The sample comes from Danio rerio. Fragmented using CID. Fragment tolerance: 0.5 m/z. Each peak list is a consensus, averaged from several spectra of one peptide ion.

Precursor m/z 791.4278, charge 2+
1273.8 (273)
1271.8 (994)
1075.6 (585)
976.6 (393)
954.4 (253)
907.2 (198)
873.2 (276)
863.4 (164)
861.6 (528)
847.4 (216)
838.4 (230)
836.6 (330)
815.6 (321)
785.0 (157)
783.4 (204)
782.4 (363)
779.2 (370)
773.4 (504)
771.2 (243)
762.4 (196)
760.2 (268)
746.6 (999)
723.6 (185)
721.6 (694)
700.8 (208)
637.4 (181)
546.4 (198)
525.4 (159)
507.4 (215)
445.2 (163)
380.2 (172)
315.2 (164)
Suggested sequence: Q[-17.0265]AKPVVDDSLTLQGK
Chance of being right: 99%
PTMs: cyclisation to pyroglutamate on Q1 | Matched intensity: 55%
Assignments: y7 (746.6) | y12 (1271.8) | b7 (721.6) | y10 (1075.6) | y8 (861.6) | y9 (976.6) | parent-18^2 (782.4) | b8 (836.6) | b5 (507.4) | y13^2 (700.8) | y5 (546.4) | y3-17 (315.2)